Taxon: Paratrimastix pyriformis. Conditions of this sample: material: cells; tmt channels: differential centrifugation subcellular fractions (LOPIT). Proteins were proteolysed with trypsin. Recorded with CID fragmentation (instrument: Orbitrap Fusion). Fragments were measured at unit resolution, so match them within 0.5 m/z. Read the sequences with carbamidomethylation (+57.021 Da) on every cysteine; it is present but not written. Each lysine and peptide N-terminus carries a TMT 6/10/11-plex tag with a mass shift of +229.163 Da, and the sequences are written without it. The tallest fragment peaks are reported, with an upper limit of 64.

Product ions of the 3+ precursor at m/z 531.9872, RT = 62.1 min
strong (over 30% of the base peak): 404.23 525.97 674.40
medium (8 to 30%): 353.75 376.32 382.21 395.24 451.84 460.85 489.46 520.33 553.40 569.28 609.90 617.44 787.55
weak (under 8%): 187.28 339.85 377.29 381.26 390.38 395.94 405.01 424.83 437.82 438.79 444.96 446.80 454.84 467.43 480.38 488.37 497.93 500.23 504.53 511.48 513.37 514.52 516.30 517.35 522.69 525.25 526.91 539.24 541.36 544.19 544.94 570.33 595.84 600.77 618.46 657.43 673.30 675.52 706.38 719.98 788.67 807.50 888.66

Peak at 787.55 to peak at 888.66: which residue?
The two peaks differ by 101.11; this matches threonine (T), residue mass 101.05.

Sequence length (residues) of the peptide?
11 residues long.

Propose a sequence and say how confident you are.
GPNAHTIGQLK
Match confidence: almost certain
Alternative assignments: none found

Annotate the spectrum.
- y1, 376.32
- y3, 617.44
- y4, 674.40
- y5, 787.55
- y6, 888.66
- y6^2, 444.96
- y7^2, 513.37
- b4, 569.28
- b5, 706.38
- b5^2, 353.75
- b6^2, 404.23
- b7^2, 460.85
- b9^2, 553.40
- b10^2, 609.90
- y4-17, 657.43
- b6-18^2, 395.24
- b7-18^2, 451.84
- y2 or b8^2, 489.46
- precursor-18^3, 525.97
- y1 13C, 377.29
- b4 13C, 570.33
- y3 13C, 618.46
- y4 13C, 675.52
- y5 13C, 788.67

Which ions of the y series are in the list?
y1, y3, y4, y5, y6 and y7.